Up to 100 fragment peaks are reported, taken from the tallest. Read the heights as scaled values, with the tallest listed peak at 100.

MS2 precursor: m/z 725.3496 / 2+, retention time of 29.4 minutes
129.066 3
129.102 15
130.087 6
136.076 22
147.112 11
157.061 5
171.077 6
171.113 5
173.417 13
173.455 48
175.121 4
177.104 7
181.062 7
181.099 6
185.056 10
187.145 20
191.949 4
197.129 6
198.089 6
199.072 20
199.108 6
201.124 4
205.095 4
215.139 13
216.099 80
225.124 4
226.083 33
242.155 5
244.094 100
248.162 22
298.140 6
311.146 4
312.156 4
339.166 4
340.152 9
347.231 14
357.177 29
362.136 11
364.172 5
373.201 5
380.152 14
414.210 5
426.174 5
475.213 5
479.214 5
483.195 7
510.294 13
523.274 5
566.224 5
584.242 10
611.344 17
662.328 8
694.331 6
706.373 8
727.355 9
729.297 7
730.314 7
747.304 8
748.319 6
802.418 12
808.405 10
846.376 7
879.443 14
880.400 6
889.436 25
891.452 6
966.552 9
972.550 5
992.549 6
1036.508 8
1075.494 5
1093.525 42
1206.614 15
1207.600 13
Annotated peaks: {"y1-H2O": 129.10, "y1-NH3": 130.09, "Y immonium": 136.08, "y1": 147.11, "IG internal": 171.11, "VT internal": 201.12, "a2": 216.10, "b2-H2O": 226.08, "b2": 244.09, "y2": 248.16, "b3-H2O": 339.17, "b3-NH3": 340.15, "y3": 347.23, "b3": 357.18, "DTYV internal": 479.21, "y4": 510.29, "y5": 611.34, "y7": 889.44, "y8": 1036.51, "y9": 1093.53, "y10": 1206.61}
Best candidate: NEIGFYDTYVTK, probability 99%
Theoretical neutral mass: 1448.6824 Da
Mass error: +1.6 ppm
Share of listed intensity explained: 52%
From protein: Polysaccharide deacetylase (HMPREF0397_0556, D5RBH1)
Residues: 111-122
Order not fixed by the main ion series: N1-E2, Y6-D7

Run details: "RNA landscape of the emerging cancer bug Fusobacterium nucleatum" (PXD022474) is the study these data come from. Biological source: Fusobacterium nucleatum subsp. nucleatum ATCC 23726. Enzyme: trypsin. Fragmentation by HCD; spectra measured on Orbitrap Fusion.